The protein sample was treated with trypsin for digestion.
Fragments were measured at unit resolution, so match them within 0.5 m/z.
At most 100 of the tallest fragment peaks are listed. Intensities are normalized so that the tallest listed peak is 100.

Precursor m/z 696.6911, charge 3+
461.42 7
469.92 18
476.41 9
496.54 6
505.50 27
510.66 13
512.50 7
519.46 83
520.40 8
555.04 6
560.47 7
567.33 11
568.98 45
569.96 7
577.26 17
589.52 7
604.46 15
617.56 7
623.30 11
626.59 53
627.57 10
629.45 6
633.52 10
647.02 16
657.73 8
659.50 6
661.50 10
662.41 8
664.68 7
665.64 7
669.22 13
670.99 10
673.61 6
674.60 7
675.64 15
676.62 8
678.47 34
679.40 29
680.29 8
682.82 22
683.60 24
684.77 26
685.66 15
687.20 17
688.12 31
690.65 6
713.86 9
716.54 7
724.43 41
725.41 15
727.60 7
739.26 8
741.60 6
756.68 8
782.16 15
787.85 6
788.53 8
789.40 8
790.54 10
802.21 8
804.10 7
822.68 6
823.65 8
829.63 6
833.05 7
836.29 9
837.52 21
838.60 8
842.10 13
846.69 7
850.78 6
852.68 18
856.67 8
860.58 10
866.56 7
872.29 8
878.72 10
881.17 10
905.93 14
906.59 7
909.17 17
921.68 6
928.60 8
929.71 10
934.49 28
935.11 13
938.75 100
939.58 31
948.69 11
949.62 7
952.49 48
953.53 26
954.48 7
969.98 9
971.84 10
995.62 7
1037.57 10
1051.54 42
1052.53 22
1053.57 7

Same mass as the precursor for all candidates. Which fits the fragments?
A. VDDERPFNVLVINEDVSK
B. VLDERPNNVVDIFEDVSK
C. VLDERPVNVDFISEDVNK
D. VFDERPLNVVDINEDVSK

B fits best.

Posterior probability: 99%
Interpreted peaks:
mz,ion
938.75,y16²⁺
519.46,b9²⁺
626.59,b11²⁺
952.49,y8
568.98,b10²⁺
1051.54,y9
724.43,y6
934.49,y8-H2O
953.53,y8+i
682.82,b12²⁺
1052.53,y9+i
837.52,y7
469.92,b8²⁺
577.26,y5
725.41,y6+i
881.17,y15²⁺
1037.57,b9
878.72,b15²⁺
756.68,b13²⁺
838.60,y7+i